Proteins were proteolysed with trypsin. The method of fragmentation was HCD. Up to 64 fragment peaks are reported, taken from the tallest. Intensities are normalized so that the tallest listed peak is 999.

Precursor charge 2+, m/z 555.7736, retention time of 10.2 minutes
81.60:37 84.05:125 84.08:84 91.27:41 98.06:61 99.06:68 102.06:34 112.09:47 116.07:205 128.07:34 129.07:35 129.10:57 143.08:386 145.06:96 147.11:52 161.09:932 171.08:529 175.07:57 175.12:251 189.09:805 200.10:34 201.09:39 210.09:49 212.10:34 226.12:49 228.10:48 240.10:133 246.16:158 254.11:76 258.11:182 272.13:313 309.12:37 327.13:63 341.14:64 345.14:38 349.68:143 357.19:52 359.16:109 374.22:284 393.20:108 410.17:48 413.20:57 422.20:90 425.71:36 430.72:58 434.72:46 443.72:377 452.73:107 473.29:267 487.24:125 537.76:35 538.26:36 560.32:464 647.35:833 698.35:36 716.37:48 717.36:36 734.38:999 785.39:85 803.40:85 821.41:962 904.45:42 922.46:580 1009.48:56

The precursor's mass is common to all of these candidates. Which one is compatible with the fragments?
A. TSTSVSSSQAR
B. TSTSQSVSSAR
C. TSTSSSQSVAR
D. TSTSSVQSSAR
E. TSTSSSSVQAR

Candidate E, TSTSSSSVQAR.

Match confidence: very strong
Fragment matches: 734.38 y7 | 821.41 y8 | 161.09 a2 | 647.35 y6 | 189.09 b2 | 922.46 y9 | 171.08 b2-H2O | 560.32 y5 | 272.13 b3-H2O | 374.22 y3 | 473.29 y4 | 175.12 y1 | 246.16 y2 | 84.05 Imm-Q-NH3 | 359.16 b4-H2O | 452.73 y9-H2O(2+) | 803.40 y8-H2O | 175.07 SS internal | 1009.48 y10 | 357.19 y3-NH3 | 716.37 y7-H2O | 112.09 Imm-R-NH3 | 904.45 y9-H2O | 717.36 y7-NH3 | 200.10 QA internal